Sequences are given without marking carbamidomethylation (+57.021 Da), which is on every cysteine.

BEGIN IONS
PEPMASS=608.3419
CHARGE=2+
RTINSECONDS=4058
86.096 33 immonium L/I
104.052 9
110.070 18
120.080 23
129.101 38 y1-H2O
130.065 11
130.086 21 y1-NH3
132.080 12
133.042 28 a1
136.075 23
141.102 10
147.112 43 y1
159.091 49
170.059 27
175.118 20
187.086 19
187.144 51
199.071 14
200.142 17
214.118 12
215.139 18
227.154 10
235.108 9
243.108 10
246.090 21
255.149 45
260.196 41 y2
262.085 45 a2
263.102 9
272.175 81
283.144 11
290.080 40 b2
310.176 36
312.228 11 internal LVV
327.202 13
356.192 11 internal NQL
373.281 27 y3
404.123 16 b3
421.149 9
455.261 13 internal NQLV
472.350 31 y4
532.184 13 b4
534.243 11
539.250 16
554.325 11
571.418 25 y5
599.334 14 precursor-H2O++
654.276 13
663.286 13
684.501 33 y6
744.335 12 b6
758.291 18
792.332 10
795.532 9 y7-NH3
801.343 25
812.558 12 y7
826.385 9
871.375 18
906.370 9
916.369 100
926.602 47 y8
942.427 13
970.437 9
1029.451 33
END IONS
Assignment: CENQLVVILK
P(correct): 0.99
Alternatives: none close
PTMs: only the fixed ones; Calculated monoisotopic mass: 1214.6693 Da; Share of listed intensity explained: 39%; Source protein: Activating signal cointegrator 1 complex subunit 3 family 1 ASCC3L1, putative (TGME49_223390, S8G5E6); Protein positions: 304-313; Organism: Toxoplasma gondii

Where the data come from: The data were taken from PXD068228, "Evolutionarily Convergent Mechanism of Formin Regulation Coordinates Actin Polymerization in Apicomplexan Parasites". The analysed material came from Toxoplasma gondii ME49. The sample: strain: ME49; extract: in-gel tryptic digest. The protease used was trypsin. Acquisition was done on Orbitrap Eclipse.